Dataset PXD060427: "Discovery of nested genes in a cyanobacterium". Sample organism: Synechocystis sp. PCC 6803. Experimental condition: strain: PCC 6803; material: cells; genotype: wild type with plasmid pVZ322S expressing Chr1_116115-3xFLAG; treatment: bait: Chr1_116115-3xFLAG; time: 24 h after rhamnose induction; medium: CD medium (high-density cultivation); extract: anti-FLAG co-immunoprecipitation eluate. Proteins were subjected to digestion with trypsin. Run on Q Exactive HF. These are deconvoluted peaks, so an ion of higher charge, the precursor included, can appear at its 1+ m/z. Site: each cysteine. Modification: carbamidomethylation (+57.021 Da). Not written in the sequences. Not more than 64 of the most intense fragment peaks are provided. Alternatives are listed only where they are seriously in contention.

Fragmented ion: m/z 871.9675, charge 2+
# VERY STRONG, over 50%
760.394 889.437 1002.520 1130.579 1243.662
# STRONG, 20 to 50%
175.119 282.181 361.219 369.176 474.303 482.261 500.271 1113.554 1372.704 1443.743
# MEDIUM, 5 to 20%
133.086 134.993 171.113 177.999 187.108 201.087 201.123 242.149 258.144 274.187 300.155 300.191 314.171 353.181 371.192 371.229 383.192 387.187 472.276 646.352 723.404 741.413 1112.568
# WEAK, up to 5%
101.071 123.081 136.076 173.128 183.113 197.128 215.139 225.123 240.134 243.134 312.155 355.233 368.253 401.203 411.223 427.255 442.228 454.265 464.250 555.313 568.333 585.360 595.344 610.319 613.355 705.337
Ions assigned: y1 +R 175.119, y2 +V 274.187, y3 +S 361.219, y4 +I 474.303, y6 +GD 646.352, y7 +N 760.394, y8 +E 889.437, y9 +L 1002.520, y10 +Q 1130.579, y11 +I 1243.662, y12 +E 1372.704, y13 +A 1443.743, b2 +LS 201.123, b3 +V 300.191, b4 +A 371.229, b5 +E 500.271, b6 +I 613.355, b7 +Q 741.413, y10-H2O 1112.568, y10-NH3 1113.554, b2-H2O 183.113, b3-H2O 282.181, b5-H2O 482.261, b6-H2O 595.344, b7-H2O 723.404, a2 173.128, a5 472.276, a6 585.360, VA internal 171.113, SV internal 187.108, AE internal 201.087, EI-CO internal 215.139, EI-H2O internal 225.123, SVA-H2O internal 240.134, IQ internal 242.149, EI internal 243.134, SVA internal 258.144, VAE internal 300.155, AEI internal 314.171, EIQ-H2O internal 353.181, IQL internal 355.233, EIQ internal 371.192, SVAE internal 387.187, AEIQ internal 442.228, Q immonium 101.071
Peptide matches:
- LSVAEIQLENGDISVR (0.99)
Modified residues: none | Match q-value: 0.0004 | Taxon: Synechocystis sp. | Neutral mass: 1741.920 Da